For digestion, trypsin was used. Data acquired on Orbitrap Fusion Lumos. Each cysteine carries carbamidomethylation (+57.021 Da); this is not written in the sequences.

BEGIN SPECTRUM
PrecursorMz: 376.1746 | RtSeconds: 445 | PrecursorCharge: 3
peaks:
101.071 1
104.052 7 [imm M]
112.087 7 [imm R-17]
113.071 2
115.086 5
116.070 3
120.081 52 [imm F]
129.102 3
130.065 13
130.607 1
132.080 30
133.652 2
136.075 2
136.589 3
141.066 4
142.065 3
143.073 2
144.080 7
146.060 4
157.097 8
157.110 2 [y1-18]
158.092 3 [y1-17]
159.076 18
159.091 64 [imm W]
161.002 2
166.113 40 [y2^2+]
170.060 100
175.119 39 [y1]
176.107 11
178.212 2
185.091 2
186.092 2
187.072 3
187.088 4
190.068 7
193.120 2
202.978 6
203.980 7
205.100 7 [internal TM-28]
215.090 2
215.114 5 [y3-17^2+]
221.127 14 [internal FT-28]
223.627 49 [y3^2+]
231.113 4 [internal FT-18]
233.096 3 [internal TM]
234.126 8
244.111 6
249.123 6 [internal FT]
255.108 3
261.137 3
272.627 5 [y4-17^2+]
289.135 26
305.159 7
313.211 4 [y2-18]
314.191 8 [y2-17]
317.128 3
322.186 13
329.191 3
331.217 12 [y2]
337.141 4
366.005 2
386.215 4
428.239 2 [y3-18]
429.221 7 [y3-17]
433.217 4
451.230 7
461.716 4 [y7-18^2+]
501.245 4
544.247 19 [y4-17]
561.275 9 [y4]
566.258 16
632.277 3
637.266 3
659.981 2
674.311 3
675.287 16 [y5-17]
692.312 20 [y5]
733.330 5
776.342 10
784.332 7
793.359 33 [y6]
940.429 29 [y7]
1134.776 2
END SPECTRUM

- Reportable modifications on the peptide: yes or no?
  Negative.

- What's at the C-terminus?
  It is arginine (R).

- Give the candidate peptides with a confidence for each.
  * WFTMDDRR (0.99)

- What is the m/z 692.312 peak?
  m/z 692.312: y5, the last 5 residues (MDDRR), charge 1+.

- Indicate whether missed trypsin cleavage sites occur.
  Cleavage was missed after R7, for a total of 1.